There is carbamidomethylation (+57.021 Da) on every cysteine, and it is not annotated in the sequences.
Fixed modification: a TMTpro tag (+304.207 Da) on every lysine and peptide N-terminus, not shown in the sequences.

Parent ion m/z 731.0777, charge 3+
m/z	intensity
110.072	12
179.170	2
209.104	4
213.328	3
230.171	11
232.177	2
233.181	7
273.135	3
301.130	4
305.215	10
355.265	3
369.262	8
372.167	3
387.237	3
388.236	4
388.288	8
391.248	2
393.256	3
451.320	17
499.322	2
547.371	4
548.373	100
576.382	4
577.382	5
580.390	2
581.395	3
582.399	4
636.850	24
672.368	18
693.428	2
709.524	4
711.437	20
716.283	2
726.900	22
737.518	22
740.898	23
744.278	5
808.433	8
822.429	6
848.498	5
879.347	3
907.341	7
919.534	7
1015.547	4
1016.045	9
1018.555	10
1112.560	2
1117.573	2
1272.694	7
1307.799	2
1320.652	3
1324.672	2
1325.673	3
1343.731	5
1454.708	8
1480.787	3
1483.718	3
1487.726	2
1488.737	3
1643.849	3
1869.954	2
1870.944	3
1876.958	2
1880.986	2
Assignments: y1 +K 451.320, y2 +P 548.373, y3 +Y 711.437, y4 +H 848.498, y5 +A 919.534, y9 1454.708, b1 +K 737.518, b1++ 369.262, b3++ +PY 499.322, b5 +CN(deam) 1272.694, b5++ 636.850, b6 +A 1343.731, b6++ 672.368, b7 +H 1480.787, b7++ 740.898, b8 +Y 1643.849, b8++ 822.429, y3-H2O 693.428, a1 709.524, internal AH 209.104, internal HY-CO 273.135, internal HY 301.130, internal AHY 372.167, internal PYCN(deam)AH 744.278, imm. H 110.072, tag ion 305.215
Rank 1: KPYCN(deam)AHYPK, probability 0.99
Modified residues: deamidation on N5; Formula: C82[13C]21H158N18[15N]6O25S; Monoisotopic mass: 2190.2077 Da; Precursor error: +1.6 ppm; Share of listed intensity explained: 66%; Backbone bonds with an ion: 7 of 9; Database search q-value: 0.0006

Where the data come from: Sample from Homo sapiens. The sample: material: cells; health: childhood B cell precursor acute lymphoblastic leukemia; extract: soluble protein after heat treatment; fraction: 55. Digestion of the proteins employed trypsin. Instrument used: Q Exactive HF. Fragmentation used: HCD.